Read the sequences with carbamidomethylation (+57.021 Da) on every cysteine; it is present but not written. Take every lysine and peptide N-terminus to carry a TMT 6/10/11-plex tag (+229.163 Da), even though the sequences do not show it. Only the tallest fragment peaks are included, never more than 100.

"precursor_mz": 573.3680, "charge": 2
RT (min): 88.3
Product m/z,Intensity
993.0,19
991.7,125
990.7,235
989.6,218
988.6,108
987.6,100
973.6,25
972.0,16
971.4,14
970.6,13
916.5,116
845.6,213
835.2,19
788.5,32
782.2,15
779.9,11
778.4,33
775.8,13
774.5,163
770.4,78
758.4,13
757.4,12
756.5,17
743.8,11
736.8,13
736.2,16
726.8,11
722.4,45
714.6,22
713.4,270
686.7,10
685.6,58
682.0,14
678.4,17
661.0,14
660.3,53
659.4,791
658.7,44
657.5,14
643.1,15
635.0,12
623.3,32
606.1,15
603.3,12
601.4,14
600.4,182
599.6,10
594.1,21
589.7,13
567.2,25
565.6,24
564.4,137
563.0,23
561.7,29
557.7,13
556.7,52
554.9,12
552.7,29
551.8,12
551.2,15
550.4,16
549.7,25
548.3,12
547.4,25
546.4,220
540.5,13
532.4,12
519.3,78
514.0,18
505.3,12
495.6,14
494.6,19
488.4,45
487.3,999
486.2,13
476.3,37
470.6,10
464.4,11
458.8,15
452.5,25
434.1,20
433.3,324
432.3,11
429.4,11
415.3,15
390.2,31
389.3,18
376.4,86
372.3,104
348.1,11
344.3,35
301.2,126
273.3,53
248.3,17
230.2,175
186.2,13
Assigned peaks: y1 +K at 376.4 | y2 +G at 433.3 | y3 +L at 546.4 | y4 +L at 659.4 | y5 +D at 774.5 | y6 +A at 845.6 | b1 +A at 301.2 | b2 +A at 372.3 | b3 +D at 487.3 | b4 +L at 600.4 | b5 +L at 713.4 | b6 +G at 770.4 | a1 at 273.3 | a2 at 344.3 | precursor-H2O++ at 564.4 | b3 iso1 at 488.4 | y3 iso1 at 547.4 | b4 iso1 at 601.4 | y4 iso1 at 660.3
Proposed sequence: AADLLGK [very strong]
PTMs: only the fixed ones | Chemical formula: C46[13C]8H94N10[15N]2O14 | Calculated monoisotopic mass: 1144.7222 Da | Error: -0.6 ppm | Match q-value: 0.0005 | Protein: Uncharacterized protein (PAPYR_7, A0ABQ8UVB7) | Protein positions: 43-49 | Protein's organism: Paratrimastix pyriformis | Measured neutral mass: 1144.721 Da

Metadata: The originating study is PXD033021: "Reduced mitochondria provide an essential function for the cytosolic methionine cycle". The sample material stems from Paratrimastix pyriformis. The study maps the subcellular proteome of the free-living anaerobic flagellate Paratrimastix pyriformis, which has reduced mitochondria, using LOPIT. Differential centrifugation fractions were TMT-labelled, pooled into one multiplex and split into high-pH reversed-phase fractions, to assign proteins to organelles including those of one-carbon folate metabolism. Experimental condition: material: cells; tmt channels: differential centrifugation subcellular fractions (LOPIT). Protease used: trypsin. MS instrument: Orbitrap Fusion | fragmentation: CID. Expect fragment mass errors of up to 0.5 m/z.